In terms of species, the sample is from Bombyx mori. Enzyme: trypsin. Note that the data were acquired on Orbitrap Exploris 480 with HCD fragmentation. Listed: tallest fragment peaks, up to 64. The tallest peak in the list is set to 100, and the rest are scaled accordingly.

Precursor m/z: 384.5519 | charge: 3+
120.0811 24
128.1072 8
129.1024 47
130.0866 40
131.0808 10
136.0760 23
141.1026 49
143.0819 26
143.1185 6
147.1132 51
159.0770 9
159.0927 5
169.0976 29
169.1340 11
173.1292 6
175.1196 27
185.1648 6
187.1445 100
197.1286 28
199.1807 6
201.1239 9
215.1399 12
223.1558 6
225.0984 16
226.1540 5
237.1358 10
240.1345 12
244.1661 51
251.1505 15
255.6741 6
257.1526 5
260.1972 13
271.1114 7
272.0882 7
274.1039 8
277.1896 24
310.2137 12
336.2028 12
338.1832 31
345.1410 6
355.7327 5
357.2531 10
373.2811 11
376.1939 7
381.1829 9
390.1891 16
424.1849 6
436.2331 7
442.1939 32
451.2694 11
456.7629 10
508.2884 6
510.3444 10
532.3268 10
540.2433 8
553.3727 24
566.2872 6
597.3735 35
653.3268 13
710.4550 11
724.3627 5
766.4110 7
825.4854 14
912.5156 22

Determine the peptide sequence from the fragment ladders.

The precursor's neutral mass is 1150.634 Da, given m/z 384.5519 and charge 3+.

y series, reading in from the C-terminus, initial value water plus a proton (19.018):
y1 147.1132: +128.0954 = K
y2 260.1972: +113.0840 = L/I
y3 373.2811: +113.0839 = L/I
y4 510.3444: +137.0633 = H
y5 597.3735: +87.0291 = S
y6 710.4550: +113.0815 = L/I
y7 825.4854: +115.0304 = D
y8 912.5156: +87.0302 = S
Gap between the last y ion and the whole peptide (MH+): 239.13 = a gap that this step does not resolve

For the b series, read from the N-terminus and start from a proton (1.007):
b2 169.0976: +168.0903 = perhaps A + P (order unknown)
b3 240.1345: +71.0369 = A
b5 442.1939: +202.0594 = perhaps A + M, or D + S (order unknown)

So far the sequence reads [gap 168.0903]ASDLSHLLK, with masses in place of the unread parts. L is written for L/I.

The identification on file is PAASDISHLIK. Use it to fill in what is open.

PA weighs 168.090, for the gap of 168.0903.
Peptide mass: 1150.635 Da (calculated).

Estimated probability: 0.99
Peak annotations: y1 +K (147.11), y2 +I (260.20), y3 +L (373.28), y3 2+ (187.14), y4 +H (510.34), y4 2+ (255.67), y5 +S (597.37), y6 +I (710.46), y6 2+ (355.73), y7 +D (825.49), y8 +S (912.52), y8 2+ (456.76), b2 +PA (169.10), b3 +A (240.13), b5 +SD (442.19), b8 2+ +ISH (390.19), y1-H2O (129.10), y1-NH3 (130.09), b5-H2O (424.18), b8-H2O 2+ (381.18), a2 (141.10), internal-AS-CO (131.08), internal-AA (143.08), internal-AS (159.08), internal-IS-CO (173.13), internal-IS (201.12), internal-HL-CO (223.16), internal-SH (225.10), internal-HL (251.15), internal-ASD (274.10), internal-ISH (338.18), internal-AASD (345.14), internal-ISHL (451.27)